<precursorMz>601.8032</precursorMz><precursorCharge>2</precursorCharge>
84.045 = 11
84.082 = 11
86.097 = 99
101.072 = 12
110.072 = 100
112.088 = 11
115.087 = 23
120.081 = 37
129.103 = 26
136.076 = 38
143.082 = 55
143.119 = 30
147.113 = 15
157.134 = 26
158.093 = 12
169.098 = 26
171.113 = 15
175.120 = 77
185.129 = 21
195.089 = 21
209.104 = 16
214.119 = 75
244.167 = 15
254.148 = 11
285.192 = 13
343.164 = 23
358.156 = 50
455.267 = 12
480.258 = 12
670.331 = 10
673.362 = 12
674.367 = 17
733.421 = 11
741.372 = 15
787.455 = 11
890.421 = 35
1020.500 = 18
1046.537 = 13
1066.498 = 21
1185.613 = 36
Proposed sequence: AAAVGGFTAVHAM
P(correct): 65%
Close rivals: none
Observed mass: 1201.592 Da
What each peak is:
imm(H) 110.072
a2 115.087
imm(F) 120.081
b2 143.082
b3 214.119
y3 358.156
y9 890.421

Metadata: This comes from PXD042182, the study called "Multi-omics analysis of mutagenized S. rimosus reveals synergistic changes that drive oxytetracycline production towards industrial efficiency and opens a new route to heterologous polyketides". The specimen is from Streptomyces rimosus subsp. rimosus. The proteins were cleaved with trypsin. Measured on Q Exactive HF. These are deconvoluted peaks, so an ion of higher charge, the precursor included, can appear at its 1+ m/z.